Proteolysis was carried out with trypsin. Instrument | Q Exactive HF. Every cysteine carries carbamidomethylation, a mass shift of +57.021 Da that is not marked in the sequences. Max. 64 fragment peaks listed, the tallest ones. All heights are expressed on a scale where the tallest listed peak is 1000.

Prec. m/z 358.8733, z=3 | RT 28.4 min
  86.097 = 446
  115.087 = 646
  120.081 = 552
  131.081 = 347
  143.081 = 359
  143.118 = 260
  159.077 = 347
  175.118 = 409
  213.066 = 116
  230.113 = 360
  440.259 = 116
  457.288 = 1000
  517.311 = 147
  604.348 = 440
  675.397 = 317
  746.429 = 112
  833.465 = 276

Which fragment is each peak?
175.118 y1
457.288 y4
604.348 y5
675.397 y6
746.429 y7
833.465 y8
143.081 b2
440.259 y4-17
115.087 a2
131.081 SA-28 internal
159.077 SA internal
230.113 SAA internal
120.081 Imm-F

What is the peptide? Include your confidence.
1) AAVSAAFPGKR (0.99)

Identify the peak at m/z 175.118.
At m/z 175.118 the ion is y1, which denotes the last residue (R), charge 1+.

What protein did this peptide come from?
Xaa-Pro aminopeptidase (F6W70_05575, A0AAD3ZZT5, Microbacterium maritypicum), residues 63 to 73 (other genes whose proteins hold it: 2).

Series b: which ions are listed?
b2.

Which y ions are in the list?
y1, y4, y5, y6, y7 and y8.